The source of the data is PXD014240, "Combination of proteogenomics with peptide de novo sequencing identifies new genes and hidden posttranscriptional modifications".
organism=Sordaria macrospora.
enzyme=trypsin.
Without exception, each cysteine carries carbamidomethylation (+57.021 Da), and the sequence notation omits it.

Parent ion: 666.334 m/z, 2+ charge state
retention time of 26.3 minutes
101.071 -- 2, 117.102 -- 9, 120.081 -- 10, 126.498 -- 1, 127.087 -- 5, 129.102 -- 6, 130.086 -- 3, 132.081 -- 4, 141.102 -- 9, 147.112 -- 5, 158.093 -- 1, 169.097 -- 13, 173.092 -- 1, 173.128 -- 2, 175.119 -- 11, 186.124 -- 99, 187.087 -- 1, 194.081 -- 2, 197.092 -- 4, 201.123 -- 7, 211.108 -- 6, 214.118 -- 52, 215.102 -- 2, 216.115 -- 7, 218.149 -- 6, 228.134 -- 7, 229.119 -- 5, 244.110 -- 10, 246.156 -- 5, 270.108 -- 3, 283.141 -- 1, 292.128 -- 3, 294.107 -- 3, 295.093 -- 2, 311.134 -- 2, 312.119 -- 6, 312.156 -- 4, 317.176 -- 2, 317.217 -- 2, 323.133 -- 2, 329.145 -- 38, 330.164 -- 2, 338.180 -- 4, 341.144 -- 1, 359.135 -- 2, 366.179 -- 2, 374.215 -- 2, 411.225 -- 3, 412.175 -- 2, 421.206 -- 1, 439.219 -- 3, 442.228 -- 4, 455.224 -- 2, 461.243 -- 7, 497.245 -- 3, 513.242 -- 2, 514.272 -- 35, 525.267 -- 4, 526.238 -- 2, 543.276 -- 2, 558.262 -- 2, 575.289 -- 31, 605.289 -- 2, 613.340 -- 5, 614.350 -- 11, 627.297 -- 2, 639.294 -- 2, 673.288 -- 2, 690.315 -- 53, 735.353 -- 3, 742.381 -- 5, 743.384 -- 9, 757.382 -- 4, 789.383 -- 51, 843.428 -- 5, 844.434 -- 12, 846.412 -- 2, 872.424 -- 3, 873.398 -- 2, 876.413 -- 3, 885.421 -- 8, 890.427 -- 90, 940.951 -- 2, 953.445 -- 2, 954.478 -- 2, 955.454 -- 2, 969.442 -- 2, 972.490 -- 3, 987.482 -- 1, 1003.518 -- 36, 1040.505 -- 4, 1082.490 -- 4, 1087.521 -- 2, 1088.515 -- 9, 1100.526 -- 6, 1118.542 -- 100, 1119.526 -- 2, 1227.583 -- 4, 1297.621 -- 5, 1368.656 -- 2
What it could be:
1. NVDLTVDNSQAR | 99%
PTMs: none | Calculated monoisotopic mass: 1330.6477 Da | Bonds covered: 10 of 11 | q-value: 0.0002 | Specificity: one end was not made by the enzyme | Residues whose order the peaks leave open: N1-V2
Annotation:
101.071: Q immonium
158.093: y1-NH3
173.128: int(TV-CO)
175.119: y1
186.124: a2
197.092: b2-NH3
201.123: int(TV)
214.118: b2
215.102: int(VD)
229.119: int(DL)
246.156: y2
311.134: b3-H2O
312.119: b3-NH3
312.156: int(DLT-H2O)
329.145: b3
330.164: int(DLT)
374.215: y3
442.228: b4
461.243: y4
525.267: b5-H2O
543.276: b5
558.262: y5-NH3
575.289: y5
673.288: y6-NH3
690.315: y6
789.383: y7
872.424: y8-H2O
873.398: y8-NH3
890.427: y8
1003.518: y9
1100.526: y10-H2O
1118.542: y10